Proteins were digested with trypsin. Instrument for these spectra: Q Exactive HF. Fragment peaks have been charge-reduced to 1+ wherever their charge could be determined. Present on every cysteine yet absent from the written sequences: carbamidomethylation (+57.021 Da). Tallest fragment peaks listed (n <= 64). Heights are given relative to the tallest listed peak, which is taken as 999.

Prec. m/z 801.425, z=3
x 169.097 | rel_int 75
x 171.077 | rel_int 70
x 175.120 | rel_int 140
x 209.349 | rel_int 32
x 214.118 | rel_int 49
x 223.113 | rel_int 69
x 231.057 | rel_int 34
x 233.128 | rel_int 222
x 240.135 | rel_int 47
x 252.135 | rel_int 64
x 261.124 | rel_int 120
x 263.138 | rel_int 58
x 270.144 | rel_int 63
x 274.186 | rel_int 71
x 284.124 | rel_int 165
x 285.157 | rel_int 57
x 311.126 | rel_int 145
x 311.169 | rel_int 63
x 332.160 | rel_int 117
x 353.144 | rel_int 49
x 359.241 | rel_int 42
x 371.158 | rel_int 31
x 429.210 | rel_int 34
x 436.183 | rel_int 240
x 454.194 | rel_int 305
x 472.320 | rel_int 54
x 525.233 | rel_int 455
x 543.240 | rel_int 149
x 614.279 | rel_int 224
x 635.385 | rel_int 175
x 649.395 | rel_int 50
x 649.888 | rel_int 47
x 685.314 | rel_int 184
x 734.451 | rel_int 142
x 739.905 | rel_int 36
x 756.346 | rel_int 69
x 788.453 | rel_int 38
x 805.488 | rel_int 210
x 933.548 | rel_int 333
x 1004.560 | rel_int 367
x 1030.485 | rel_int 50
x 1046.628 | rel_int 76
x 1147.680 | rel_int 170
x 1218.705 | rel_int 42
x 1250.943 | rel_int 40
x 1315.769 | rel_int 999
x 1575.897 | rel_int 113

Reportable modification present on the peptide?
The answer is yes: cyclisation to pyroglutamate on the N-terminus.

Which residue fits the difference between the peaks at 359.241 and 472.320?
Delta = 113.079; match: leucine or isoleucine (L/I) (residue mass 113.084).

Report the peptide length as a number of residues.
Residues: 24.

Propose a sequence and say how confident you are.
[Gln->pyro-Glu]-QATSTAAAAAPYPATLQAVYILAR, 99%

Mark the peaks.
175.120: y1
359.241: y3
472.320: y4
635.385: y5
734.451: y6
805.488: y7
933.548: y8
1046.628: y9
1147.680: y10
1218.705: y11
1315.769: y12
1575.897: y14
788.453: y14^2+
284.124: b3
371.158: b4
543.240: b6
614.279: b7
685.314: b8
756.346: b9
649.395: y12-H2O^2+
649.888: y12-NH3^2+
353.144: b4-H2O
454.194: b5-H2O
525.233: b6-H2O
169.097: internal-AP
214.118: internal-AAA
233.128: internal-PY-CO
240.135: internal-AAP
252.135: internal-PAT-H2O
261.124: internal-PY
263.138: internal-VY
270.144: internal-PAT
285.157: internal-AAAA
311.169: internal-AAAP
332.160: internal-APY
429.210: internal-APYP

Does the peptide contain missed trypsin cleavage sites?
No, none.

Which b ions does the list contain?
b3, b4, b6, b7, b8 and b9.